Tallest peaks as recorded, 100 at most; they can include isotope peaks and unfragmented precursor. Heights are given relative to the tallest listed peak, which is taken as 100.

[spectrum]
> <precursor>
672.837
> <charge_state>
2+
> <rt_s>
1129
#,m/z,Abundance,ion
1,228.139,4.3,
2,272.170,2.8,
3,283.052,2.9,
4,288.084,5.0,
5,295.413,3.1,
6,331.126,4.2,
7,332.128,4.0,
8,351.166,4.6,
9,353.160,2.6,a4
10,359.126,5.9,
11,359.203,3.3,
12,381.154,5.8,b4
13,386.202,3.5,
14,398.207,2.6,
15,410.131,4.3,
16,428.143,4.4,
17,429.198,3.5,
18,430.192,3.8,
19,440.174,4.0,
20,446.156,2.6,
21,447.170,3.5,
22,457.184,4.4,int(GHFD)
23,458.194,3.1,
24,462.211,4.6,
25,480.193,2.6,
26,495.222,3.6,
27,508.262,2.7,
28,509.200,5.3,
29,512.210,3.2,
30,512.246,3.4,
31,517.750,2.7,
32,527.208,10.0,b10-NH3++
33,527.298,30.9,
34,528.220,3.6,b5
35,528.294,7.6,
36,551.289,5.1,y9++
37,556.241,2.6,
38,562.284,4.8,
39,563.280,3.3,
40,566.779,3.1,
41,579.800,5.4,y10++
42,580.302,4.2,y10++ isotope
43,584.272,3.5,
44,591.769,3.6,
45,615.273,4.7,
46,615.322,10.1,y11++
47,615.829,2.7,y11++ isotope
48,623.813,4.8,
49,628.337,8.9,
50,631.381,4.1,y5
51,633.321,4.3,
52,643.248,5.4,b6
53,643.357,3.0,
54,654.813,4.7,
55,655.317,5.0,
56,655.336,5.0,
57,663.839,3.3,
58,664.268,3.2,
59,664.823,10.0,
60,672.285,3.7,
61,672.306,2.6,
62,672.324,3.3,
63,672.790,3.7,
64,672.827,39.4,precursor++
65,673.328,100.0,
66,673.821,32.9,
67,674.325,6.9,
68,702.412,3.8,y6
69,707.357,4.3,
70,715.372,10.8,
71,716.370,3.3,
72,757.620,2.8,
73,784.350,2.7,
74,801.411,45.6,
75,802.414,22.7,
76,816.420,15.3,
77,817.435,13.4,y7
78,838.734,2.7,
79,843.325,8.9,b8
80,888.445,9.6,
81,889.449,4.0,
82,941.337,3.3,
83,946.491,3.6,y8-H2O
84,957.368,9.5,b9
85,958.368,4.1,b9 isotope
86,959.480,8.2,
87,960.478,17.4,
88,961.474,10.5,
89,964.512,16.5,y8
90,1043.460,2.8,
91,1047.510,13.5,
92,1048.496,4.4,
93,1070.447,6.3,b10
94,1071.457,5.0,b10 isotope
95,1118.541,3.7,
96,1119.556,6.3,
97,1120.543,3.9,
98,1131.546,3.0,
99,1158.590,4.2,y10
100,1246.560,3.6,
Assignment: DAGHFDAENIKK - 0.99
Molecular formula: C58H89N17O20
Theoretical neutral mass: 1343.6470 Da
Share of listed intensity explained: 24%
Bonds covered: 10 of 11
Protein: Spectrin alpha chain, non-erythrocytic 1 (SPTAN1, Q13813)
Location: 746-757
Taxon: Homo sapiens
Measured neutral mass: 1343.659 Da
Specificity: one end was not made by the enzyme
Order not shown by the fragments: none

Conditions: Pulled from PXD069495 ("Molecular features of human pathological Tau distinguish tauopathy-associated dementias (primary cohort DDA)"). Sample origin: Homo sapiens. Experimental condition: material: cerebral cortex; clinical group: Alzheimer disease; extract: sarkosyl-insoluble fraction. Peptides were produced with trypsin as the protease. The peptides were measured on timsTOF Pro.